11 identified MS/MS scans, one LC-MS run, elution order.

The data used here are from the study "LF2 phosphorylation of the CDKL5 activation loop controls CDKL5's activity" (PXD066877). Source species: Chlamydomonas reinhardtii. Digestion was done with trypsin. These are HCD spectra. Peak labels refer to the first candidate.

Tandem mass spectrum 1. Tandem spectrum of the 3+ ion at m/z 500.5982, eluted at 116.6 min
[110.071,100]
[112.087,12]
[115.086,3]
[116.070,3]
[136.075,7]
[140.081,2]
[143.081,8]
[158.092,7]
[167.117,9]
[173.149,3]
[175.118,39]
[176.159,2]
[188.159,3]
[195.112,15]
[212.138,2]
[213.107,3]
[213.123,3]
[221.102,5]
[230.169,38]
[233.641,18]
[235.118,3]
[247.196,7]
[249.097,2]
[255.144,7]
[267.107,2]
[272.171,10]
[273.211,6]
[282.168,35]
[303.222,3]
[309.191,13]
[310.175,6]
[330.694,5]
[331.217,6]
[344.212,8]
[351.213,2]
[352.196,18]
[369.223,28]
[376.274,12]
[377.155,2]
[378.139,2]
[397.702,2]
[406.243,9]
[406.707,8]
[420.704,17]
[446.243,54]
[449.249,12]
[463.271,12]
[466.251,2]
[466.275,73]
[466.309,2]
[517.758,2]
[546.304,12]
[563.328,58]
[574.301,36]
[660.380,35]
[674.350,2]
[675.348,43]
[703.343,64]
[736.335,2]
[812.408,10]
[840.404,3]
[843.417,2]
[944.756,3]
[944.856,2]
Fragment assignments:
175.118,y1 +R
272.171,y2 +P
369.223,y3 +P
466.275,y4 +P
233.641,y4++
563.328,y5 +P
282.168,y5++
660.380,y6 +P
330.694,y6++
331.217,b1 +[+229.1629]-T
446.243,b2 +D
574.301,b3 +Q
703.343,b4 +E
840.404,b5 +H
420.704,b5++
517.758,b7++ +PP
158.092,y1-NH3
255.144,y2-NH3
351.213,y3-H2O
352.196,y3-NH3
449.249,y4-NH3
303.222,a1
546.304,a3
675.348,a4
812.408,a5
167.117,PP-CO internal
195.112,PP internal
235.118,HP internal
249.097,EH-H2O internal
267.107,EH internal
110.071,immonium H
112.087,immonium R-NH3
230.169,whole tag
Plausible peptides:
- [+229.1629]-TDQEHPPPPPR, 99%

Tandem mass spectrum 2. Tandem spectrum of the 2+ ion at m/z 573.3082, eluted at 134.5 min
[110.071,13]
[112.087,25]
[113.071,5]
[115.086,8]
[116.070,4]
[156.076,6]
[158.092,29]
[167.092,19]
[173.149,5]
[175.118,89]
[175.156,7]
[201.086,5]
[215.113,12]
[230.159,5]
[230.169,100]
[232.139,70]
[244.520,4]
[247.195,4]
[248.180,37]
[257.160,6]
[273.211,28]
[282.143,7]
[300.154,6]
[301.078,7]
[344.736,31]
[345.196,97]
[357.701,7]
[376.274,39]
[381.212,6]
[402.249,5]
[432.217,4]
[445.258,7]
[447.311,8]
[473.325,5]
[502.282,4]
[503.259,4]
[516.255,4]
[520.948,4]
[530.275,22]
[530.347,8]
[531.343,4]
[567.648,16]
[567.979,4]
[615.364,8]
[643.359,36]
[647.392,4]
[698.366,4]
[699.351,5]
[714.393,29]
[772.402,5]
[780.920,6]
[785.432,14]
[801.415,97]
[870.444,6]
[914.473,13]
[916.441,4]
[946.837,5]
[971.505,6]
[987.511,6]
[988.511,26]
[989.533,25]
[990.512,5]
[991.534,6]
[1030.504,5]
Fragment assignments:
175.118,y1 +R
232.139,y2 +G
432.217,y4 +AE
503.259,y5 +A
801.415,y8 +GQL
345.196,b1 +[+229.1629]-D
530.275,b3 +GQ
643.359,b4 +L
714.393,b5 +A
785.432,b6 +A
914.473,b7 +E
971.505,b8 +G
158.092,y1-NH3
215.113,y2-NH3
502.282,a3
615.364,a4
201.086,AE internal
112.087,immonium R-NH3
230.169,whole tag
Plausible peptides:
- [+229.1629]-DGQLAAEGR, 99%

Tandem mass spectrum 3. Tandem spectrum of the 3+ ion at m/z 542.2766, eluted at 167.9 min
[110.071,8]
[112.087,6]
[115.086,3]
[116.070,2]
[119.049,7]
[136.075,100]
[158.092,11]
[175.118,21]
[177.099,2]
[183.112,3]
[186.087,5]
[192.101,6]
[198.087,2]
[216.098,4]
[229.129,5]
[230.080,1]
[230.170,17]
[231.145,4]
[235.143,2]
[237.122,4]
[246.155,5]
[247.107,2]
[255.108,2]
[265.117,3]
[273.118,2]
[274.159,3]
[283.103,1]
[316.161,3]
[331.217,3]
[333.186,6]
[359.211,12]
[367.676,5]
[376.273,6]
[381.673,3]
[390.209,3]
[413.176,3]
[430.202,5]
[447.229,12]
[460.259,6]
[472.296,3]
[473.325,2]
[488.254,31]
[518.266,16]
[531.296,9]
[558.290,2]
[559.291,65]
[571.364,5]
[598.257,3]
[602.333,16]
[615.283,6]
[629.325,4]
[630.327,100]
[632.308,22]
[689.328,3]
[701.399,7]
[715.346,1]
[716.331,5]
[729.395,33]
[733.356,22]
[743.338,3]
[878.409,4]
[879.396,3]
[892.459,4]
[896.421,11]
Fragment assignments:
175.118,y1 +R
246.155,y2 +A
333.186,y3 +S
447.229,y4 +N
518.266,y5 +A
632.308,y6 +N
733.356,y7 +T
896.421,y8 +Y
359.211,b1 +[+229.1629]-E
488.254,b2 +E
559.291,b3 +A
630.327,b4 +A
729.395,b5 +V
892.459,b6 +Y
158.092,y1-NH3
229.129,y2-NH3
316.161,y3-NH3
430.202,y4-NH3
615.283,y6-NH3
715.346,y7-H2O
716.331,y7-NH3
878.409,y8-H2O
879.396,y8-NH3
331.217,a1
460.259,a2
531.296,a3
602.333,a4
701.399,a5
186.087,NA internal
198.087,TN-H2O internal
216.098,TN internal
237.122,YT-CO internal
247.107,YT-H2O internal
255.108,ANS-H2O internal
265.117,YT internal
273.118,ANS internal
112.087,immonium R-NH3
136.075,immonium Y
230.170,whole tag
Plausible peptides:
- [+229.1629]-EEAAVYTNANSAR, 99%

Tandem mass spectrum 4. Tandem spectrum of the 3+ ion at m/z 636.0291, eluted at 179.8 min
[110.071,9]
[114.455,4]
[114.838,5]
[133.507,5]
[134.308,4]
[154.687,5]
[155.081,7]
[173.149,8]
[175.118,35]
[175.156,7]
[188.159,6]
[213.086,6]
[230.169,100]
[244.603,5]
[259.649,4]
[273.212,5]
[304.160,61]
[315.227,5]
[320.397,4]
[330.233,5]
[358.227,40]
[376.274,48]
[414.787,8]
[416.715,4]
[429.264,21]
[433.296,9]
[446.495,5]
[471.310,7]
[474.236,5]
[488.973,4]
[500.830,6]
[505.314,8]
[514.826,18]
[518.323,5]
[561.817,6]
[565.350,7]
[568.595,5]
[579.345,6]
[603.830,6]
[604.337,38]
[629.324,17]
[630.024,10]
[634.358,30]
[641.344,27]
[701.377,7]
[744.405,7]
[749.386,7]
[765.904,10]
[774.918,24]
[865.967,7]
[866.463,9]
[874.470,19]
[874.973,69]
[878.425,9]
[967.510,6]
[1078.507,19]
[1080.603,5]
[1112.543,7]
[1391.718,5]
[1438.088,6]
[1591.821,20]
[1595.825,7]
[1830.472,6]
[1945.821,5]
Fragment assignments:
376.274,y1 +K[+229.1629]
505.314,y2 +E
634.358,y3 +E
749.386,y4 +D
878.425,y5 +E
1078.507,y7 +AE
774.918,y9++ +LK[+229.1629]
358.227,b1 +[+229.1629]-Q
471.310,b2 +L
414.787,b3++ +K[+229.1629]
514.826,b5++ +AE
579.345,b6++ +E
701.377,b8++ +DE
765.904,b9++ +E
330.233,a1
630.024,parent-H2O+++
230.169,whole tag
Plausible peptides:
- [+229.1629]-QLK[+229.1629]AEEDEEK[+229.1629], 99%

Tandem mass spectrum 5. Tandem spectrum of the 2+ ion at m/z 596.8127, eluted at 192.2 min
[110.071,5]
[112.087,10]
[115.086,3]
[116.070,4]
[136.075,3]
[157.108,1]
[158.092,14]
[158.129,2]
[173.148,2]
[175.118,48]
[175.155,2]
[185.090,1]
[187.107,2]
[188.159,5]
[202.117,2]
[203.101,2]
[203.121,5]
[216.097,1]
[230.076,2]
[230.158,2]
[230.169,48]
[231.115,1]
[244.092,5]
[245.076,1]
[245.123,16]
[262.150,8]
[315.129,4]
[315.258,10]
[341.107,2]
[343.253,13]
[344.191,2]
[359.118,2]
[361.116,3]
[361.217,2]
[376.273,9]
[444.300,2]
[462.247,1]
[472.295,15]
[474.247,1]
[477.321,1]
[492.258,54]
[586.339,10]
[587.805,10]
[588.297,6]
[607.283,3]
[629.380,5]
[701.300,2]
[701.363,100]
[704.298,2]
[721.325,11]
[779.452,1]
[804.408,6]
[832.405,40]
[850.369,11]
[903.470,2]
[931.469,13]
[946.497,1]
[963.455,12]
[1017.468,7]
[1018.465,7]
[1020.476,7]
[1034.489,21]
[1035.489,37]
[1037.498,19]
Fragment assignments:
175.118,y1 +R
262.150,y2 +S
361.217,y3 +V
492.258,y4 +M
607.283,y5 +D
721.325,y6 +N
850.369,y7 +E
343.253,b1 +[+229.1629]-L
472.295,b2 +E
586.339,b3 +N
701.363,b4 +D
832.405,b5 +M
931.469,b6 +V
157.108,y1-H2O
158.092,y1-NH3
245.123,y2-NH3
344.191,y3-NH3
474.247,y4-H2O
704.298,y6-NH3
315.258,a1
444.300,a2
804.408,a5
587.805,parent-H2O++
588.297,parent-NH3++
187.107,VS internal
203.121,MV-CO internal
216.097,EN-CO internal
230.076,ND internal
231.115,MV internal
244.092,EN internal
341.107,END-H2O internal
359.118,END internal
361.116,NDM internal
112.087,immonium R-NH3
230.169,whole tag
Plausible peptides:
- [+229.1629]-LENDMVSR, 99%

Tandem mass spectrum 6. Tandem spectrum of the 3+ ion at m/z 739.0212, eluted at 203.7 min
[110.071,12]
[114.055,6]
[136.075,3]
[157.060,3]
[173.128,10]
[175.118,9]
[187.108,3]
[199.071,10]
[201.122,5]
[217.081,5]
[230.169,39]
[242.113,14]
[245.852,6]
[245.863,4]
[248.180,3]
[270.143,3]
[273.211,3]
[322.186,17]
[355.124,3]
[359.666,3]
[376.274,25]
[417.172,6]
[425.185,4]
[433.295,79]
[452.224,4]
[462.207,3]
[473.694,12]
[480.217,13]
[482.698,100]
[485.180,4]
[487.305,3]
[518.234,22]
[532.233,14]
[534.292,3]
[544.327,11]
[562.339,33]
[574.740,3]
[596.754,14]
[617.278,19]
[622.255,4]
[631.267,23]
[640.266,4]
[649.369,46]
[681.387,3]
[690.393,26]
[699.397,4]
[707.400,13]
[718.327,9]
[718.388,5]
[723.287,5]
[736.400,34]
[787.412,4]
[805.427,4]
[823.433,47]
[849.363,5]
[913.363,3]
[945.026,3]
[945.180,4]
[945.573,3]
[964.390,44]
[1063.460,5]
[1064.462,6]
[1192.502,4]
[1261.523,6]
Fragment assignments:
376.274,y1 +K[+229.1629]
433.295,y2 +G
562.339,y3 +E
649.369,y4 +S
736.400,y5 +S
823.433,y6 +S
114.055,b1 +[+42.0106]-A
242.113,b2 +Q
480.217,b4 +TH
617.278,b5 +H
718.327,b6 +T
359.666,b6++
849.363,b7 +M
425.185,b7++
964.390,b8 +D
482.698,b8++
1063.460,b9 +V
532.233,b9++
1192.502,b10 +E
596.754,b10++
640.266,b11++ +S
544.327,y3-H2O
718.388,y5-H2O
805.427,y6-H2O
462.207,b4-H2O
473.694,b8-H2O++
1261.523,b11-H2O
631.267,b11-H2O++
452.224,a4
173.128,SL-CO internal
199.071,ES-H2O internal
201.122,SL internal
217.081,ES internal
485.180,HTMD internal
110.071,immonium H
230.169,whole tag
1064.462,b9 13C
Plausible peptides:
- [+42.0106]-AQTHHTMDVESLSSSEGK[+229.1629], 99%

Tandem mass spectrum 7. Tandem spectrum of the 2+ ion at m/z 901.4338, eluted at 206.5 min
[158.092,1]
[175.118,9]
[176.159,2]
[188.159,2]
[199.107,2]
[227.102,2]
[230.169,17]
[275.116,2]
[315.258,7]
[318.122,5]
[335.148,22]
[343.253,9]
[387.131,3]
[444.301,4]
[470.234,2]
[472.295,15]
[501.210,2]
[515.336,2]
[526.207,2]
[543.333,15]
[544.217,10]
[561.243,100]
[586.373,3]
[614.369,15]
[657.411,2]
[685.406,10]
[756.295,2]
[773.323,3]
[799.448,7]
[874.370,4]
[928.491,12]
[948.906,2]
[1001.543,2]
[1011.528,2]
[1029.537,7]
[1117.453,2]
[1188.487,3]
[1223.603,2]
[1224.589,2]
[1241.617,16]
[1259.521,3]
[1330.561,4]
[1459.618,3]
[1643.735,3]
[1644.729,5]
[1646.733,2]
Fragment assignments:
175.118,y1 +R
335.148,y2 +C[+57.0215]
561.243,y4 +PE
773.323,y6 +PD
874.370,y7 +T
1117.453,y9 +NE
1188.487,y10 +A
1259.521,y11 +A
1330.561,y12 +A
1459.618,y13 +E
343.253,b1 +[+229.1629]-L
472.295,b2 +E
543.333,b3 +A
614.369,b4 +A
685.406,b5 +A
799.448,b6 +N
928.491,b7 +E
1029.537,b8 +T
1241.617,b10 +PD
158.092,y1-NH3
318.122,y2-NH3
544.217,y4-NH3
756.295,y6-NH3
1011.528,b8-H2O
1223.603,b10-H2O
1224.589,b10-NH3
315.258,a1
444.301,a2
515.336,a3
586.373,a4
657.411,a5
1001.543,a8
199.107,TP internal
227.102,PE internal
387.131,PEC[+57.0215] internal
230.169,whole tag
Plausible peptides:
- [+229.1629]-LEAAANETPDPEC[+57.0215]R, 99%

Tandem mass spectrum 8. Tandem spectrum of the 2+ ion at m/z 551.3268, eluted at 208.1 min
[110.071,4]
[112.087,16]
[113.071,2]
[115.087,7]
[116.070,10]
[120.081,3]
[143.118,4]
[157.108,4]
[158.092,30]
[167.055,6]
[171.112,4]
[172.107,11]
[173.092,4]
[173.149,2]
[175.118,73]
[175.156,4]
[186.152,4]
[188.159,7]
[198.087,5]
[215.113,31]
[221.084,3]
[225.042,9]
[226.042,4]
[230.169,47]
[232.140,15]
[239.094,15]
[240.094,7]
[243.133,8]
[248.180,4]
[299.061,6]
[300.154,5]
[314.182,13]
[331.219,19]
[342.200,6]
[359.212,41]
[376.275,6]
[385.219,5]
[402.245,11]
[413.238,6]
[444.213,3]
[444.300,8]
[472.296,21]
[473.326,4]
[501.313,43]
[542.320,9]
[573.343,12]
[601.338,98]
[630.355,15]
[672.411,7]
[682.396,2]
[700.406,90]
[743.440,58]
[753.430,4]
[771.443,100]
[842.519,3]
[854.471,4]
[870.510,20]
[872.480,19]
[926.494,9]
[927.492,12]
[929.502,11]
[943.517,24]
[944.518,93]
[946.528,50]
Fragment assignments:
175.118,y1 +R
232.140,y2 +G
402.245,y4 +AV
501.313,y5 +V
630.355,y6 +E
743.440,y7 +L
359.212,b1 +[+229.1629]-E
472.296,b2 +L
601.338,b3 +E
700.406,b4 +V
771.443,b5 +A
870.510,b6 +V
157.108,y1-H2O
158.092,y1-NH3
215.113,y2-NH3
314.182,y3-NH3
385.219,y4-NH3
682.396,b4-H2O
753.430,b5-H2O
331.219,a1
444.300,a2
573.343,a3
672.411,a4
842.519,a6
542.320,parent-H2O++
143.118,VA-CO internal
171.112,VA internal
243.133,LE internal
300.154,EVA internal
342.200,LEV internal
413.238,LEVA internal
112.087,immonium R-NH3
230.169,whole tag
Plausible peptides:
- [+229.1629]-ELEVAVGR, 99%

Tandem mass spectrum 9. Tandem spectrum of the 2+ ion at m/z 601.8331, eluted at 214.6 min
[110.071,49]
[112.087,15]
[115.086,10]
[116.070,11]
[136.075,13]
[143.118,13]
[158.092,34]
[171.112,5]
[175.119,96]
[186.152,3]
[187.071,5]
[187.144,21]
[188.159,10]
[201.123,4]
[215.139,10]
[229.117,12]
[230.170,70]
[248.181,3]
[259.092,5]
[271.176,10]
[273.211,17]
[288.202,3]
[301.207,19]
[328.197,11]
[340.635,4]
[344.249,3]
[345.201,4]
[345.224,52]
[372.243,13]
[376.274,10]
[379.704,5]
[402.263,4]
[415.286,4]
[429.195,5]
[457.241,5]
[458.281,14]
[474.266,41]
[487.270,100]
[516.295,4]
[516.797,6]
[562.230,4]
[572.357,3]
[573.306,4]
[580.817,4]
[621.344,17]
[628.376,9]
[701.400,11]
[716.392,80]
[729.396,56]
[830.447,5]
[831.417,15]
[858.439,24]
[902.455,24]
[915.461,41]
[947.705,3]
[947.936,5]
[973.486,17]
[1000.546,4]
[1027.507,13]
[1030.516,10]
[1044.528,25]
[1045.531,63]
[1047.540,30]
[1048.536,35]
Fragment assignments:
175.119,y1 +R
288.202,y2 +L
345.224,y3 +G
474.266,y4 +E
716.392,y6 +LE
831.417,y7 +D
902.455,y8 +A
301.207,b1 +[+229.1629]-A
372.243,b2 +A
487.270,b3 +D
729.396,b5 +LE
858.439,b6 +E
915.461,b7 +G
158.092,y1-NH3
271.176,y2-NH3
328.197,y3-NH3
457.241,y4-NH3
273.211,a1
344.249,a2
701.400,a5
830.447,a6
143.118,GL-CO internal
171.112,GL internal
187.071,AD internal
201.123,DL-CO internal
229.117,DL internal
259.092,EE internal
429.195,ADLE internal
112.087,immonium R-NH3
230.170,whole tag
Plausible peptides:
- [+229.1629]-AADLEEGLR, 99%

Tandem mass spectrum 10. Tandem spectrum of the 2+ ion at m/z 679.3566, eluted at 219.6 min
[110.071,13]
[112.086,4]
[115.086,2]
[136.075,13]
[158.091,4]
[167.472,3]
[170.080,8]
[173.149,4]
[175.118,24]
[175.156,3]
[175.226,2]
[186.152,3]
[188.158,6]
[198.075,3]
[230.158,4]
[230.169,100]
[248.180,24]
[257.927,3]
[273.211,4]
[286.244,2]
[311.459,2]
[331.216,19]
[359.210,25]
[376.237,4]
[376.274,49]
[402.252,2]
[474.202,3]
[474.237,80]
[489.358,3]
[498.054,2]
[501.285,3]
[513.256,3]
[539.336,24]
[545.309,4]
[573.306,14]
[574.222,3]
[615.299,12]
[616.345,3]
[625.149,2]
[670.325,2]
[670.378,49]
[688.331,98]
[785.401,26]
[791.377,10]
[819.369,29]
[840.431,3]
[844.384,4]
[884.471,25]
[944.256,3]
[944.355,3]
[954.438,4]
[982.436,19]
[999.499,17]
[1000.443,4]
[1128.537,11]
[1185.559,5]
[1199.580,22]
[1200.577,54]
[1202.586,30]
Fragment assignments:
376.274,y1 +K[+229.1629]
539.336,y2 +Y
670.378,y3 +M
785.401,y4 +D
884.471,y5 +V
999.499,y6 +D
359.210,b1 +[+229.1629]-E
474.237,b2 +D
573.306,b3 +V
688.331,b4 +D
819.369,b5 +M
982.436,b6 +Y
670.325,b4-H2O
331.216,a1
545.309,a3
791.377,a5
954.438,a6
136.075,immonium Y
230.169,whole tag
Plausible peptides:
- [+229.1629]-EDVDMYK[+229.1629], 99%

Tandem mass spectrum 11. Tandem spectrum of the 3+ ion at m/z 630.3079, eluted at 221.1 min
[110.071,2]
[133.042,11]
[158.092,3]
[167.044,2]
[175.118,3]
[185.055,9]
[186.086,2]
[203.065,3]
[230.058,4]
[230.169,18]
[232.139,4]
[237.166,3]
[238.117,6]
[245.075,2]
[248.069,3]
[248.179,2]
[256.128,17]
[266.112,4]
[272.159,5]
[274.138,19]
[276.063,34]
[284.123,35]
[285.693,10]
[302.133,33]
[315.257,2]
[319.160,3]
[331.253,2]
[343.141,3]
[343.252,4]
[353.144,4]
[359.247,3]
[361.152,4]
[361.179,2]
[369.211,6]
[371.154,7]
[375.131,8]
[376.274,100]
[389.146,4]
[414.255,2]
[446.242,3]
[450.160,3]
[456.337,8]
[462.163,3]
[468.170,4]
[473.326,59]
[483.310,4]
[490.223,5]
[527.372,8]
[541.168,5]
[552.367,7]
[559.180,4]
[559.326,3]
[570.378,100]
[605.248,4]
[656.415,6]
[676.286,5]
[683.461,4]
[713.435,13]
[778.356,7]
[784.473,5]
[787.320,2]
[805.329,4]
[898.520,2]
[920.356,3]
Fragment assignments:
175.118,y1 +R
232.139,y2 +G
361.179,y3 +E
490.223,y4 +E
605.248,y5 +D
676.286,y6 +A
805.329,y7 +E
920.356,y8 +D
343.252,b1 +[+229.1629]-L
456.337,b2 +L
527.372,b3 +A
656.415,b4 +E
713.435,b5 +G
784.473,b6 +A
898.520,b7 +N
158.092,y1-NH3
787.320,y7-H2O
315.257,a1
230.169,whole tag
Plausible peptides:
- [+229.1629]-LLAEGANADEADEEGR, 90%